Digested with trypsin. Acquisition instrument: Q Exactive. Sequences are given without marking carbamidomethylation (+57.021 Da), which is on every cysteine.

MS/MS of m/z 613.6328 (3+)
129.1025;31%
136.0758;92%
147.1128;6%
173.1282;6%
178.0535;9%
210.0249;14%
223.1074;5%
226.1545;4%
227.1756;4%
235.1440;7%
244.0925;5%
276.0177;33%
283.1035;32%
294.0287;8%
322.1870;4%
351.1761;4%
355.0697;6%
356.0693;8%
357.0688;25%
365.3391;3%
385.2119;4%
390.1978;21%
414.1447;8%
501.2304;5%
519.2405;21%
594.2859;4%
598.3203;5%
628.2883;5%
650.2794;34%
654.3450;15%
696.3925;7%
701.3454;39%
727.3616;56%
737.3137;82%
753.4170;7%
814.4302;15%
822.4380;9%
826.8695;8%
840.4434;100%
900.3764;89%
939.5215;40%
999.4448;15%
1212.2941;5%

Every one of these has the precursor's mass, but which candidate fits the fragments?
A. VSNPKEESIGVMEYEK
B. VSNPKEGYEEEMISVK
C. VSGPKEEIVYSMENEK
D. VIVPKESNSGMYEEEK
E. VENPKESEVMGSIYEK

Option C, VSGPKEEIVYSMENEK. b and y ions that find a matching peak: 1 for A, 1 for B, 12 for C, 1 for D and 1 for E.

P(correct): 0.99
Labelled peaks:
y1	147.11
y3	390.20
y4	519.24
y5	650.28
y6	737.31
y7	900.38
y8	999.44
b5++	235.14
b6	598.32
b7	727.36
b8	840.44
b9	939.52
y1-H2O	129.10
y4-H2O	501.23
b8-H2O	822.44
internal-PK	226.15
internal-EN	244.09
internal-PKEEIV	696.39
immonium Y	136.08